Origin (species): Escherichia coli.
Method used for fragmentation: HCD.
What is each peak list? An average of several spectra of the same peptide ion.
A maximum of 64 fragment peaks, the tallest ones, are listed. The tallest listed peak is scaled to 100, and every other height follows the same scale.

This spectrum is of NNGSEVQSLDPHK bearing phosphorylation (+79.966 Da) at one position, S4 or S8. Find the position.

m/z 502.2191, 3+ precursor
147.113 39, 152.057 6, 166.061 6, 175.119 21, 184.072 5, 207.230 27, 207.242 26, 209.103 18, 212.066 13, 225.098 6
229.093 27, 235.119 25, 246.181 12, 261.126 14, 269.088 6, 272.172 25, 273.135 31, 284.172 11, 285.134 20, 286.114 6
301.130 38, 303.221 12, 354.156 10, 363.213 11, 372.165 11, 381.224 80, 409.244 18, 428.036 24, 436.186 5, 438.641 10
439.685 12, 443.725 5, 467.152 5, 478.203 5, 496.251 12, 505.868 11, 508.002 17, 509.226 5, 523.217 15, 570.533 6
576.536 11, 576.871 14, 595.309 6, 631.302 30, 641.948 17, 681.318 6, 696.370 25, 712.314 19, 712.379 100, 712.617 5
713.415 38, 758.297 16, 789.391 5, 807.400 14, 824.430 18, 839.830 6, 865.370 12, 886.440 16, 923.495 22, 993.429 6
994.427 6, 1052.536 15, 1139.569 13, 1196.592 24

Site = S4; peptide = NNGS[Phospho]EVQSLDPHK. With the modification on S4 there is a fit to y6 at 696.370, y7 at 824.430 and y8 at 923.495; with it on S8 there is not.

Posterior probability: 0.99
Marked peaks: 147.113 y1, 212.066 b2-17, 229.093 b2, 269.088 b3-17, 284.172 y2, 286.114 b3, 363.213 y3-18, 381.224 y3, 496.251 y4, 696.370 y6, 807.400 y7-17, 824.430 y7, 923.495 y8, 1052.536 y9